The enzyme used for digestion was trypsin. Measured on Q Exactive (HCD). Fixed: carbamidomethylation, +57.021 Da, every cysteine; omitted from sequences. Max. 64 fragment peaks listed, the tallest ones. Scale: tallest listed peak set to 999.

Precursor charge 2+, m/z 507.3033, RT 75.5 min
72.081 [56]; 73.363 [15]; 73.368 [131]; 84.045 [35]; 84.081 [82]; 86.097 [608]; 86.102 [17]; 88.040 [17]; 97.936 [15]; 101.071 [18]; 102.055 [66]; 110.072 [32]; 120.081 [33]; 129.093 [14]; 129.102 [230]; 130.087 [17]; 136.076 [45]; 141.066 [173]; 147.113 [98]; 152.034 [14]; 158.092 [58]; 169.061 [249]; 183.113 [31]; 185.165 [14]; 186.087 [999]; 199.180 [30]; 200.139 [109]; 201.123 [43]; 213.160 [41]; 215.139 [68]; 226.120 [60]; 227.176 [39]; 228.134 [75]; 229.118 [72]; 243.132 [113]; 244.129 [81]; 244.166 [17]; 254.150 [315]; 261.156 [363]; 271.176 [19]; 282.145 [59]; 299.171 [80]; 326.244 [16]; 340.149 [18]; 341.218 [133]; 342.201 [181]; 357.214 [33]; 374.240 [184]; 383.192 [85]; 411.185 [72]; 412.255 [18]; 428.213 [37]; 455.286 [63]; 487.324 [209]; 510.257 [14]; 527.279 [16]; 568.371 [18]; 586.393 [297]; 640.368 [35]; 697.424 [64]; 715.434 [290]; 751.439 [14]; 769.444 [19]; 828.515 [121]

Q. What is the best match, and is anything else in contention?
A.
- ANIEVLLNK - 99%

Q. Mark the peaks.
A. 72.081 is immonium V | 84.045 is immonium E-18 | 84.081 is immonium K-17 | 86.097 is immonium L/I | 102.055 is immonium E | 129.102 is y(1)-18 | 130.087 is y(1)-17 | 147.113 is y(1) | 158.092 is a(2) | 169.061 is b(2)-17 | 185.165 is int VL-28 | 186.087 is b(2) | 199.180 is int LL-28 | 200.139 is int NI-28 | 201.123 is int EV-28 | 213.160 is int VL | 215.139 is int IE-28 | 227.176 is int LL | 228.134 is int NI | 229.118 is int EV | 243.132 is int IE | 244.129 is y(2)-17 | 244.166 is y(4)^2+ | 261.156 is y(2) | 271.176 is a(3) | 282.145 is b(3)-17 | 299.171 is b(3) | 326.244 is int VLL | 341.218 is int LLN | 342.201 is int IEV | 357.214 is y(3)-17 | 374.240 is y(3) | 411.185 is b(4)-17 | 428.213 is b(4) | 455.286 is int IEVL | 487.324 is y(4) | 510.257 is b(5)-17 | 527.279 is b(5) | 586.393 is y(5) | 640.368 is b(6) | 697.424 is y(6)-18 | 715.434 is y(6) | 828.515 is y(7)

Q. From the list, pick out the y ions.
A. y1, y2, y3, y4, y5, y6 and y7.

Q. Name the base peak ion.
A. m/z 186.087 is identified as b(2), representing the first 2 residues (AN), charge 1+.

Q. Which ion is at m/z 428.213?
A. At m/z 428.213: b(4), corresponding to the first 4 residues (ANIE), charge 1+.

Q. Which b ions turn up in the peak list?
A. b2, b3, b4, b5 and b6.